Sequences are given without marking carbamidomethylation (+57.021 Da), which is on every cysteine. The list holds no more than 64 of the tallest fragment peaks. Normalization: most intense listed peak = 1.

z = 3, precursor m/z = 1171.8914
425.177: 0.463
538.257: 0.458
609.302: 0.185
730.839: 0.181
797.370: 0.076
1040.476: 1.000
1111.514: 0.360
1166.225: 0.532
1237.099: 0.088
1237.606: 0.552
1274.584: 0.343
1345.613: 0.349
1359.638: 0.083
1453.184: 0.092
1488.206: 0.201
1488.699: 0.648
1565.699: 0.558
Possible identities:
* ATDHIAGMHAMIQ[Deamidated]TLIDKGYAYAPGNGDVYYR	40%
* ATDHIAGMHAMIQTLIDKGYAYAPGNGDVYYR isolated at M+1	40%
* another sequence or form	20%
Either deamidation, or the instrument picked a heavier isotope.
Fragment annotation under the best match: 1040.476 -> y9+ | 1111.514 -> y10+ +A | 1274.584 -> y11+ +Y | 1345.613 -> y12+ +A | 1565.699 -> y14+ +GY | 1453.184 -> y26++ | 1488.699 -> y27++ +A | 425.177 -> b4+ | 538.257 -> b5+ +I | 609.302 -> b6+ +A | 1237.606 -> b23++ | 1166.225 -> precursor-NH3+++

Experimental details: This one is from Pseudomonas putida KT2440. Conditions of this sample: strain: PaW85 (KT2440 isogenic); material: whole cells; genotype: rluA deletion; medium: M9 glucose + casamino acids; time: mid-log phase. The peptides come from proteins digested with trypsin. Which instrument? LTQ Orbitrap XL.